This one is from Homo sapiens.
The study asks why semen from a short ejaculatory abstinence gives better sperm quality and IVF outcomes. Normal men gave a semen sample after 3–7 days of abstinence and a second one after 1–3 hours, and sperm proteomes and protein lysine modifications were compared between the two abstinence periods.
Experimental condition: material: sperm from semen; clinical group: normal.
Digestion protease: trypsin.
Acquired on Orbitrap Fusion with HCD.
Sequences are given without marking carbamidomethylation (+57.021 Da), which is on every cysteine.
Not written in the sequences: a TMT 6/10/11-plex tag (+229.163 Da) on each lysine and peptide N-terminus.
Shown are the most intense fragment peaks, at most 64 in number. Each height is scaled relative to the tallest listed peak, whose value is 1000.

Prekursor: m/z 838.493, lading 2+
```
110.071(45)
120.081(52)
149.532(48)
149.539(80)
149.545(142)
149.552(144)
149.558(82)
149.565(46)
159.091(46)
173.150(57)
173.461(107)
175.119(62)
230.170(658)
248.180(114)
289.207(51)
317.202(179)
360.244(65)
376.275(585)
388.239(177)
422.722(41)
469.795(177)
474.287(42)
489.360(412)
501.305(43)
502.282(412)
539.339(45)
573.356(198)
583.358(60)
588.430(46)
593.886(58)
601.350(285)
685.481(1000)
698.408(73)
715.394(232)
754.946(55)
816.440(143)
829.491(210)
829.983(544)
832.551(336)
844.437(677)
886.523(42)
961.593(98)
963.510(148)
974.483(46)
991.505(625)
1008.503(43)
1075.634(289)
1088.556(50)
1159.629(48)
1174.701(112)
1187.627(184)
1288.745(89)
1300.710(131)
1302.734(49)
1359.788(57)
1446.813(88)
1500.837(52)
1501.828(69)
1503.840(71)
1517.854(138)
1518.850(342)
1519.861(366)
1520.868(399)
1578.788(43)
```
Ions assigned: [(685.481, "y4"), (844.437, "b6"), (230.170, "whole tag"), (991.505, "b7"), (376.275, "y1"), (829.983, "p-NH3 2+"), (489.360, "y2"), (502.282, "b3"), (832.551, "y5"), (1075.634, "y7"), (601.350, "b4"), (715.394, "b5"), (829.491, "p-H2O 2+"), (573.356, "a4"), (1187.627, "b9"), (317.202, "b1"), (388.239, "b2"), (963.510, "a7"), (816.440, "a6"), (1300.710, "b10"), (1174.701, "y8"), (961.593, "y6"), (1288.745, "y9"), (360.244, "a2"), (1359.788, "y10"), (120.081, "imm F"), (289.207, "a1"), (1088.556, "b8"), (1159.629, "a9"), (588.430, "y3"), (974.483, "b7-NH3"), (474.287, "a3")]
Assignment: SANVNEFPVLK, probability 0.99
Mods: only the fixed ones | Explained intensity: 72% | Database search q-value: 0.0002 | Species: Homo sapiens | Precursor neutral mass: 1674.971 Da